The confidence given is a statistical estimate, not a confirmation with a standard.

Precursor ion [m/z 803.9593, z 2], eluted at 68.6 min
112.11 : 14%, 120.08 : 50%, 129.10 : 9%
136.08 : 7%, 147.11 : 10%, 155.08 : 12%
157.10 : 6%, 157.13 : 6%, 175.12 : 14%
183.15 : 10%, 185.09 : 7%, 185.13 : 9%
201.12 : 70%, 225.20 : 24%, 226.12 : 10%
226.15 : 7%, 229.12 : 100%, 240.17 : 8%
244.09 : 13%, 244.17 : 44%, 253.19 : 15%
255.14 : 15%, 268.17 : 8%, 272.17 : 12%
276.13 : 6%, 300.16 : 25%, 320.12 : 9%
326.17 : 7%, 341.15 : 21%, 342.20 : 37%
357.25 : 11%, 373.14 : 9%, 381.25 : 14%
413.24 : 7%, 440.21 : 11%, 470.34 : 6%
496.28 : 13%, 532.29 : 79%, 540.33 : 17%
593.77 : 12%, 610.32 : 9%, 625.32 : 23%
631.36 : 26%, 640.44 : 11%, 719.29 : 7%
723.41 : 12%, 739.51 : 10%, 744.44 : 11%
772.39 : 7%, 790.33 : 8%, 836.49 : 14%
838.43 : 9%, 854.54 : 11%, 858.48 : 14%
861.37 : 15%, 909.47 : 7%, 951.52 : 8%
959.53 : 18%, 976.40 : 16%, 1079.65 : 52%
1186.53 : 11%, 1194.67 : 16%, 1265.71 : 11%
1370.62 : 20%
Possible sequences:
1) DLLADPQDVGLLLPK, 99%
PTMs: none; Theoretical neutral mass: 1605.8978 Da; Intensity explained: 47%; Protein: Gastric triacylglycerol lipase (LIPF, P07098); Protein positions: 343-357
What each peak is: b2 = 229.12, a2 = 201.12, y10 = 1079.65, y2 = 244.17, b3 = 342.20, int. LAD = 300.16, b6 = 625.32, int. DPQ = 341.15, y10++ = 540.33, y11 = 1194.67, y6 = 640.44, y12 = 1265.71, int. PQDV = 440.21, y8 = 854.54, y3 = 357.25, y7 = 739.51, y1 = 147.11, int. PQDVGL = 610.32, y1-H2O = 129.10, b4 = 413.24, y2-H2O = 226.15, y4 = 470.34
Likely interfering peptide: FDGALNVDLTEFQTNLVPYPR (3+, m/z 803.75): y1 = 175.12, y2 = 272.17, b3 = 320.12, y4 = 532.29, y5 = 631.36, y6 = 744.44, y7 = 858.48, y8 = 959.53

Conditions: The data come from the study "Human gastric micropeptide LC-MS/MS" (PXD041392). The sample derives from Homo sapiens. Conditions of this sample: extract: 3-10 kDa ultrafiltration fraction. enzyme=trypsin. Precursors were fragmented using HCD; instrument: Orbitrap Fusion Lumos.